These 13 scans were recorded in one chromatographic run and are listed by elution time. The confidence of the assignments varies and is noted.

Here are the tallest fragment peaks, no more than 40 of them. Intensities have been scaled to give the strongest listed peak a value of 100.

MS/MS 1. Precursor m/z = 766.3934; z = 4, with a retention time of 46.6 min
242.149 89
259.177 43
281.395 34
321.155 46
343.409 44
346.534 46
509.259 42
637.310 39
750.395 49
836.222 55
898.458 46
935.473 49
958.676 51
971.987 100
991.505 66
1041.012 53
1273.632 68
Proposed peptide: AGIQPGMLTLHPQGIHHGPQPSAVQSSTSK selected as M+1
Chance of being right: 60%
Peaks accounted for: 242.149 [b3], 509.259 [y5], 637.310 [y6], 750.395 [b8-H2O], 971.987 [y19++], 991.505 [y10], 1273.632 [y13]

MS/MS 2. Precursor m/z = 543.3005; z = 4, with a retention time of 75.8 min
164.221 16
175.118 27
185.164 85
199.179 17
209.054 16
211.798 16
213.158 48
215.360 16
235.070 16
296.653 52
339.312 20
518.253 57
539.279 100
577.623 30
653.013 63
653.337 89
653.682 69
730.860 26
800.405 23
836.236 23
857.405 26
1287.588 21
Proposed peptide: LVLLDVRLPDASGIDTC[Carbamidomethyl]RR selected as M+1
Chance of being right: 90%
Formula: C92H161N29O29S; Matched intensity: 57%; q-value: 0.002; Protein match: Transcriptional regulatory protein DevR (DosR) (devR, A0A0K2G7Q0)
Peaks accounted for: 175.118 [y1], 185.164 [a2], 213.158 [b2], 296.653 [y4++], 518.253 [y9++], 539.279 [y14+++], 577.623 [y15+++], 653.013 [y17+++], 857.405 [y15-NH3++]

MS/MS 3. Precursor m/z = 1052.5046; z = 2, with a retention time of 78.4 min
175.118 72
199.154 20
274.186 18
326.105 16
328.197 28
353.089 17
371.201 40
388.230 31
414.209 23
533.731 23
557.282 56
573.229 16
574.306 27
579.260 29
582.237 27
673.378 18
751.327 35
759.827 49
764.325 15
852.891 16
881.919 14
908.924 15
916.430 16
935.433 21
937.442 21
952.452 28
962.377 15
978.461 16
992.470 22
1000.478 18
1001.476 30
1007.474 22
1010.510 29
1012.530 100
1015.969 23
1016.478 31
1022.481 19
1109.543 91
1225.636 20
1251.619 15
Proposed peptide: ITQLIEQVNPGGQVWNVR and an iron(III) ion in place of three protons (+52.911 Da), position not fixed by the fragments
Chance of being right: 90%
Peaks accounted for: 175.118 [y1], 274.186 [y2], 371.201 [y3-NH3], 388.230 [y3], 557.282 [y4-NH3], 574.306 [y4], 673.378 [y5], 751.327 [b6], 759.827 [y13-NH3++], 978.461 [b8], 1012.530 [y9], 1109.543 [y10-NH3], 1225.636 [y11]

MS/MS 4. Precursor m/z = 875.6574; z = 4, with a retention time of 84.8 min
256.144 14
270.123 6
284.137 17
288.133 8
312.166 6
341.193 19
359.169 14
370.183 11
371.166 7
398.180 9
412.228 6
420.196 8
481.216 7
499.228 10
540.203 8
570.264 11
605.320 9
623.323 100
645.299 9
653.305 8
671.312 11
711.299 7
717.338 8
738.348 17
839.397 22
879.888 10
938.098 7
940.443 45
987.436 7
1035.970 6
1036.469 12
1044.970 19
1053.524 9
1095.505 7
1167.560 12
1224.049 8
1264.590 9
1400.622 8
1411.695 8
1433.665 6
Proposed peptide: AGTWTATPWSGAGLAVHTGEDPFNITTDPNAHGK, carrying a sodium ion in place of a proton (+21.982 Da) at an undetermined site
Chance of being right: 20%
Other contenders: AGTWTATPWSGAGIAVHTGEDPFNITTDPNAHGK with a sodium ion in place of a proton (+21.982 Da); the site is not settled, 20%
Mass alone cannot separate the I and L versions.
Peaks accounted for (top candidate): 256.144 [PW-CO internal], 270.123 [TW-H2O internal], 284.137 [PW internal], 288.133 [TW internal], 312.166 [y6++], 341.193 [y3], 359.169 [WTA internal], 371.166 [PWS internal], 398.180 [b4-H2O], 412.228 [y4], 420.196 [y8++], 499.228 [b5-H2O], 570.264 [b6-H2O], 623.323 [y6], 671.312 [b7-H2O], 738.348 [y7], 839.397 [y8], 940.443 [y9], 1035.970 [b21-H2O++], 1036.469 [y19++], 1044.970 [b21++], 1053.524 [y10], 1167.560 [y11], 1224.049 [b24++], 1264.590 [y25++], 1411.695 [y13]

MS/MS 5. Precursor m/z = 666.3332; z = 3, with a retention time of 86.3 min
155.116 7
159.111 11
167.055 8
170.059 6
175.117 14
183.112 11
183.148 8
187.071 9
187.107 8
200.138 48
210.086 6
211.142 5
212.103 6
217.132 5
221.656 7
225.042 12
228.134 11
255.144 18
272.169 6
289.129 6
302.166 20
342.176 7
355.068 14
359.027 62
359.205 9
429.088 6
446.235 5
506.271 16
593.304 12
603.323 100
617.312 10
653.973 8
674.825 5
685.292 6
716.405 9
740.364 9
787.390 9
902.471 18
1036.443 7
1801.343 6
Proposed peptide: NLPGGGTTM[Oxidation]TFGEIPFSPR selected as M+2
Chance of being right: 85%
Formula: C88H135N23O28S; Matched intensity: 55%; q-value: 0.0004; Protein match: Negative regulator of genetic competence ClpC/MecB (clpC, A0A0K2GD33)
Peaks accounted for: 175.117 [y1], 183.148 [LP-CO internal], 187.071 [GE internal], 200.138 [a2], 211.142 [LP internal], 212.103 [PGG internal], 228.134 [b2], 255.144 [y2-NH3], 272.169 [y2], 302.166 [y5++], 342.176 [y3-NH3], 359.205 [y3], 506.271 [y4], 603.323 [y5], 716.405 [y6], 902.471 [y8]

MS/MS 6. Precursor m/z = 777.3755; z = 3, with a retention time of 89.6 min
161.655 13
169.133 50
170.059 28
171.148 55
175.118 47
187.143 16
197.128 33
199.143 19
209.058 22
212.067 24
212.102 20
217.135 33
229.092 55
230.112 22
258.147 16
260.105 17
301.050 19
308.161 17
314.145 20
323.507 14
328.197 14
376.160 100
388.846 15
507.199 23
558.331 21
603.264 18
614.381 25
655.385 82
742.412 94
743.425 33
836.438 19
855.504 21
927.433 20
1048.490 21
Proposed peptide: NNFM[Oxidation]PC[Carbamidomethyl]TGTVTAYLSPGGIGVR selected as M+2
Chance of being right: 75%
Other contenders: NNFMP[Oxidation]C[Carbamidomethyl]TGTVTAYLSPGGIGVR selected as M+2, 10%
Localization is not certain.
Protein match: Pyruvate carboxylase, subunit A (pycA, A0A0K2GAB2)
Peaks accounted for (top candidate): 175.118 [y1], 212.067 [b2-NH3], 212.102 [PGG internal], 229.092 [b2], 328.197 [y7++], 376.160 [b3], 558.331 [y6], 655.385 [y7], 742.412 [y8], 855.504 [y9]

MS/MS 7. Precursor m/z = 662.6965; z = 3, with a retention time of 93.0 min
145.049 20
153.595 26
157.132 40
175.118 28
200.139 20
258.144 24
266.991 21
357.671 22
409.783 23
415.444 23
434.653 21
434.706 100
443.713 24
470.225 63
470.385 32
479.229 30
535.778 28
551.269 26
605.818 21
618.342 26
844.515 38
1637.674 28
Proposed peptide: DRHAAYATALALLAASIEK selected as M+1
Chance of being right: 90%
Formula: C88H145N25O27; Matched intensity: 56%; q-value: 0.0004; Protein match: Adenylosuccinate lyase (purB, A0A0K2G9V1)
Peaks accounted for: 258.144 [y2-H2O], 357.671 [b6++], 434.706 [b8-H2O++], 443.713 [b8++], 470.225 [b9-H2O++], 479.229 [b9++], 535.778 [b10++], 551.269 [b5], 618.342 [y6], 844.515 [y8]

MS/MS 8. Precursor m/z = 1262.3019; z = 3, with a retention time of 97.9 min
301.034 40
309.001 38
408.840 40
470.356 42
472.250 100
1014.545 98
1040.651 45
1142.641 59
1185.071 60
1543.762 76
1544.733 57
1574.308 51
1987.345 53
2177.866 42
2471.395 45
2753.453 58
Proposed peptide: YYNVVFHIGSTYVPVSDETVEELKTQSLLPAER selected as M+1
Chance of being right: 50%
Other contenders: YYN[Deamidated]VVFHIGSTYVPVSDETVEELKTQSLLPAER, 10%
Either deamidation, or the instrument picked a heavier isotope.
Peaks accounted for (top candidate): 472.250 [y4], 1014.545 [y9], 1142.641 [y10], 1543.762 [b13]

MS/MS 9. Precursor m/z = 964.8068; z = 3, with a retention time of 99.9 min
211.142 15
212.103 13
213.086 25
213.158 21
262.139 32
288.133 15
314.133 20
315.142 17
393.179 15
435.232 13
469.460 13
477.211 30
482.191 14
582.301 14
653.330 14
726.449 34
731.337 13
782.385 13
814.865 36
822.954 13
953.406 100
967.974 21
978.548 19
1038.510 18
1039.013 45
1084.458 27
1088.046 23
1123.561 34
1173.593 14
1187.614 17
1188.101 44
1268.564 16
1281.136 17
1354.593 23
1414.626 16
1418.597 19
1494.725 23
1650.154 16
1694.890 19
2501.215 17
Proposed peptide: ETTWQAVAAARPDILAIMPC[Carbamidomethyl]GYSVDR selected as M+1
Chance of being right: 50%
Other contenders: ETTWQ[Deamidated]AVAAARPDILAIMPC[Carbamidomethyl]GYSVDR, 40%
Either deamidation, or the instrument picked a heavier isotope.
Protein match: ABC-type transport system periplasmic binding protein (NITMOv2_1427, A0A0K2GAE3)
Peaks accounted for (top candidate): 213.086 [b2-H2O], 314.133 [b3-H2O], 477.211 [y8++], 953.406 [y8], 1038.510 [y19++], 1039.013 [y19++ isotope], 1084.458 [y9], 1088.046 [y20++], 1123.561 [y21++], 1187.614 [y22++], 1268.564 [y11], 1494.725 [y13], 1694.890 [b16]

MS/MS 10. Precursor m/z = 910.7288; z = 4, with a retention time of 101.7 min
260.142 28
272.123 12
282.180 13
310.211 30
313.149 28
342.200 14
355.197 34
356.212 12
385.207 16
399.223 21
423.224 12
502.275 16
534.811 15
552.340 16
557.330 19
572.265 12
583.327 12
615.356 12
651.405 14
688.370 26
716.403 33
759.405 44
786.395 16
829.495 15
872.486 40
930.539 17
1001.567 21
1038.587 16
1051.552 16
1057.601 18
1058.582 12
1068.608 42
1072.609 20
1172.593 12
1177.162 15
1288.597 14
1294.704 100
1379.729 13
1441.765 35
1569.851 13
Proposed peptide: GATTGDTLADEKQPVLLEVMKFPEPVIAMAIEPK selected as M+1
Chance of being right: 90%
Formula: C163H268N38O51S2; Matched intensity: 63%; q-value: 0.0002; Protein match: Elongation factor G (fusA, A0A0K2G9I2)
Peaks accounted for: 260.142 [MK internal], 310.211 [PVL internal], 313.149 [b4-H2O], 342.200 [LEV internal], 355.197 [y3-H2O], 423.224 [PEPV internal], 534.811 [y10++], 552.340 [PVLLE internal], 557.330 [y5], 572.265 [b12-NH3++], 583.327 [PVIAMA internal], 651.405 [PVLLEV internal], 688.370 [y6], 759.405 [y7], 872.486 [y8], 1068.608 [y10], 1288.597 [b13], 1294.704 [y12], 1441.765 [y13], 1569.851 [y14]

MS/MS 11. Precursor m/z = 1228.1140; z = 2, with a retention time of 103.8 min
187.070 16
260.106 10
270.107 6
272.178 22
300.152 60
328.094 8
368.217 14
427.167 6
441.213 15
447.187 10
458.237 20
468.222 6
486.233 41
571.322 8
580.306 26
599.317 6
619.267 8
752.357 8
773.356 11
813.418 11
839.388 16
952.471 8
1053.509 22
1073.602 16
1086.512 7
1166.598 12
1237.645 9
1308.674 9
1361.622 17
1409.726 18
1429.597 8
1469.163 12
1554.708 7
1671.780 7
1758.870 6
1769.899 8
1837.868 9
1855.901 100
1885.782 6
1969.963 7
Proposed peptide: GELWIPSFDTAALTLSGDEYLR selected as M+1
Chance of being right: 99%
Formula: C112H168N26O36; Matched intensity: 68%; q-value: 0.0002; Protein match: Proteinase inhibitor I42 chagasin domain-containing protein (NITMOv2_4487, A0A0K2GIU6)
Peaks accounted for: 187.070 [b2], 300.152 [b3], 447.187 [PSFD internal], 458.237 [a4], 468.222 [b4-H2O], 486.233 [b4], 571.322 [a5], 580.306 [y4], 599.317 [b5], 619.267 [PSFDTA internal], 752.357 [y6], 839.388 [y7], 952.471 [y8], 1053.509 [y9], 1166.598 [y10], 1237.645 [y11], 1308.674 [y12], 1409.726 [y13], 1758.870 [y16], 1837.868 [y17-H2O], 1855.901 [y17]

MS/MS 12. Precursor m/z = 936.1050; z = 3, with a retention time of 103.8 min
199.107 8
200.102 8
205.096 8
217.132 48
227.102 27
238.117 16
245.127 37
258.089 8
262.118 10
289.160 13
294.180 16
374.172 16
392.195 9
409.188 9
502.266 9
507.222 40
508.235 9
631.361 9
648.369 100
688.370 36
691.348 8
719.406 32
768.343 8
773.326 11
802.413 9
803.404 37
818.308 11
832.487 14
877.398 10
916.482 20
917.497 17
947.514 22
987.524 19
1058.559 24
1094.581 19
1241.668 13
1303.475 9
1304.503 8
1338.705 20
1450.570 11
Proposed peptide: AGM[Oxidation]PC[Carbamidomethyl]LGC[Carbamidomethyl]TEPEFPFFDLAPGTVFK selected as M+2
Chance of being right: 90%
Formula: C128H186N28O37S3; Matched intensity: 40%; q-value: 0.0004; Protein match: Putative NiFe hydrogenase small subunit (hupS, A0A088NA13)
Peaks accounted for: 258.089 [b3-H2O], 294.180 [y2], 374.172 [PEF internal], 392.195 [FPF internal], 502.266 [PGTVF internal], 507.222 [PFFD internal], 648.369 [y6], 719.406 [y7], 832.487 [y8], 947.514 [y9], 1094.581 [y10], 1338.705 [y12]

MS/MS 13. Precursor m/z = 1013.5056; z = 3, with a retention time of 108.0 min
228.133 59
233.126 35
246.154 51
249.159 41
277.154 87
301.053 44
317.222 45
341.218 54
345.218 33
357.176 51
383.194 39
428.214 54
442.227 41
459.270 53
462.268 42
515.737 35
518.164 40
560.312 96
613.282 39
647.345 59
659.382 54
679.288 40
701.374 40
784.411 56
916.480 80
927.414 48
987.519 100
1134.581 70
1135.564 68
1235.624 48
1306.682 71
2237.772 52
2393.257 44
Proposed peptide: GEVAALGETINNMTDTLATFAEQVTNVAR selected as M+2
Chance of being right: 85%
Formula: C128H210N36O47S; Matched intensity: 47%; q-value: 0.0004; Protein match: histidine kinase (NITMOv2_2703, A0A0K2GE31)
Peaks accounted for: 228.133 [IN internal], 246.154 [y2], 357.176 [b4], 428.214 [b5], 459.270 [y4], 560.312 [y5], 659.382 [y6], 701.374 [y13-H2O++], 916.480 [y8], 987.519 [y9], 1134.581 [y10], 1235.624 [y11], 1306.682 [y12]

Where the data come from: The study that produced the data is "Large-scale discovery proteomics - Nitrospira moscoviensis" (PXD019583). Sample species: Nitrospira moscoviensis. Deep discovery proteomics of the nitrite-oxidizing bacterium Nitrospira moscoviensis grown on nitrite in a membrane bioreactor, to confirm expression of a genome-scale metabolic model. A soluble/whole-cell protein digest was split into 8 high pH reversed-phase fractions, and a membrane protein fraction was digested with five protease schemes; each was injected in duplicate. The sample: run type: fraction series; strain: M-1; genome: NZ_CP011801.1; material: cells; medium: NOB mineral salts medium with nitrite; setting: membrane bioreactor, steady state; extract: soluble protein fraction, high pH reversed-phase fractionated; fraction: high pH fraction 7. The enzyme used for digestion was trypsin. Spectrometer: Q Exactive.